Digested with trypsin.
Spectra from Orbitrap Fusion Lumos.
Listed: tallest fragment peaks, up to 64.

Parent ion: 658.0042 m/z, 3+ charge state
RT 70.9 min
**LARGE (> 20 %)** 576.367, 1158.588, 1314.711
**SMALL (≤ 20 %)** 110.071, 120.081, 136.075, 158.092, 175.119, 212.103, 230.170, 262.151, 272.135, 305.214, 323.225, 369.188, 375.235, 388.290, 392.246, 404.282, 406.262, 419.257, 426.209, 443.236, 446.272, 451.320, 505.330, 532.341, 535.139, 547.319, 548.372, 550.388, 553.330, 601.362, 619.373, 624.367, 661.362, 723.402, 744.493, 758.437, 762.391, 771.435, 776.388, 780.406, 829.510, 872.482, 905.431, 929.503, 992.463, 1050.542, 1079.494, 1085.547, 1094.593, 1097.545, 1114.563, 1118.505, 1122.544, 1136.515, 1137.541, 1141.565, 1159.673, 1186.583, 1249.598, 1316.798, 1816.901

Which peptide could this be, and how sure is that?
* (tmtpro)-SLAM(ox)LGSSEDNTALSR (high, 99%)

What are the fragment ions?
ion	m/z
y1-17	158.092
y1	175.119
y2	262.151
intact tag	305.214
y3	375.235
b1	392.246
y4	446.272
b2	505.330
y5	547.319
a3	548.372
b3	576.367
y6	661.362
b4	723.402
y7	776.388
b6-64	829.510
y8	905.431
y9	992.463
y10	1079.494
y11-18	1118.505
y11	1136.515
y12	1249.598
Probable co-eluting peptide: (tmtpro)-TFAFTGPNR, 2+, precursor 657.86. Ions: y4 443.236, b2 553.330, b3 624.367, y7 762.391, b4 771.435, b5 872.482, b6 929.503